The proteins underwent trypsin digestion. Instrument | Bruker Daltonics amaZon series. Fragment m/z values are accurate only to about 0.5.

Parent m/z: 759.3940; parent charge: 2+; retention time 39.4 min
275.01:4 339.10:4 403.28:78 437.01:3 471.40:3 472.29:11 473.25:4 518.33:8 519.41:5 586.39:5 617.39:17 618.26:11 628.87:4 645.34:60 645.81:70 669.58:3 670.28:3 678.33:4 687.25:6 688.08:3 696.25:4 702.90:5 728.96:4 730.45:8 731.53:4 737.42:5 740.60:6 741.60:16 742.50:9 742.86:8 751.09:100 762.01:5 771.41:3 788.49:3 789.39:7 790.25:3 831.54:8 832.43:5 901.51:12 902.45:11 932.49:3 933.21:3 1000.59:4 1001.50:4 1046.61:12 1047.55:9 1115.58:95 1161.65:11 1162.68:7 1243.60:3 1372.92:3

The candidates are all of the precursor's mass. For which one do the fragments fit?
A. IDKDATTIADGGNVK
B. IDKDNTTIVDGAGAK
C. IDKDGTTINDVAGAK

B, i.e. IDKDNTTIVDGAGAK. Counting the matched b and y ions gives 5 for A, 19 for B and 9 for C.

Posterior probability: 99%
Assigned peaks: y5 at 403.28, b4 at 472.29, b4 isotope at 473.25, y6 at 518.33, b5 at 586.39, y7 at 617.39, y13++ at 645.81, b6-NH3 at 670.28, b6 at 687.25, b6 isotope at 688.08, y14++ at 702.90, y8 at 730.45, y8 isotope at 731.53, b7-NH3 at 771.41, b7 at 788.49, y9 at 831.54, y9 isotope at 832.43, b8 at 901.51, y10 at 932.49, b9 at 1000.59, y11 at 1046.61, y11 isotope at 1047.55, b10 at 1115.58, y12 at 1161.65, y12 isotope at 1162.68, b12 at 1243.60